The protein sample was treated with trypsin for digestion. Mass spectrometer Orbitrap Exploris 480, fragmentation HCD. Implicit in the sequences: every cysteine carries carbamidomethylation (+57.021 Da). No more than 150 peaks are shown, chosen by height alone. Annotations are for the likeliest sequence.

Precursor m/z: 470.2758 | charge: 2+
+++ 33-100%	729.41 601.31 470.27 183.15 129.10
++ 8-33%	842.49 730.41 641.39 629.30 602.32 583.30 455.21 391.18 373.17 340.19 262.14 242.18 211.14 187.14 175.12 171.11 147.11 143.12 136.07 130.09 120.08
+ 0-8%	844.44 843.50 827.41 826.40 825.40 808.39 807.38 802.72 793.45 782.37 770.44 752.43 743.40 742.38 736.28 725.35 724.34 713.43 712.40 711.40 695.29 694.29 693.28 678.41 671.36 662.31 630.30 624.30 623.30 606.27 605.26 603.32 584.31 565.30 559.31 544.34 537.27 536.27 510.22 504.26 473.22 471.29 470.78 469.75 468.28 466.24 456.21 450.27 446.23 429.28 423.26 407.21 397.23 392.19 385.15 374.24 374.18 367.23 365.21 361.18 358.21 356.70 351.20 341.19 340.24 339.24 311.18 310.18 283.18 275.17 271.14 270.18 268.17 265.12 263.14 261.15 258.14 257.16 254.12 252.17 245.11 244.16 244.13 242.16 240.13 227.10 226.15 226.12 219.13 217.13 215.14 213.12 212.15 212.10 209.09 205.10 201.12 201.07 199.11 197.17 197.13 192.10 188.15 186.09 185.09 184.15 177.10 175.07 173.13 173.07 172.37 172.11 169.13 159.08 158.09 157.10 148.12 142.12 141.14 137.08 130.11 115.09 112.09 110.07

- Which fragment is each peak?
  y1-H2O+ at 129.10; y1-NH3+ at 130.09; y1-H2O+ iso1 at 130.11; y1+ at 147.11; y1+ iso1 at 148.12; a2+ at 183.15; a2+ iso1 at 184.15; b2+ at 211.14; b2+ iso1 at 212.15; int(KP) at 226.15; int(LK) at 242.18; y2-H2O+ at 244.13; y2-NH3+ at 245.11; y2+ at 262.14; y2+ iso1 at 263.14; b3+ at 339.24; int(PLE) at 340.19; b3+ iso1 at 340.24; int(PLE) iso1 at 341.19; y6-NH3++ at 356.70; y6++ at 365.21; y3-H2O+ at 373.17; y3+ at 391.18; y3+ iso1 at 392.19; int(PLED) at 455.21; int(PLED) iso1 at 456.21; y4+ at 504.26; y5-H2O+ at 583.30; y5-H2O+ iso1 at 584.31; y5+ at 601.31; y5+ iso1 at 602.32; y5+ iso2 at 603.32; b6+ at 678.41; y6-H2O+ at 711.40; y6+ at 729.41; y6+ iso1 at 730.41; y7+ at 842.49; y7+ iso1 at 843.50

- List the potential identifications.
  PLKPLEDK
Reliability: 0.99

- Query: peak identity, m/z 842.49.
  m/z: 842.49 | Ion: y7+ | Description: the last 7 residues (LKPLEDK), charge 1+

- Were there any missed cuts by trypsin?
  Missed sites: 0.

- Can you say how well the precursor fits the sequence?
  With a calculated m/z of 470.2791, the error comes to -7.1 ppm.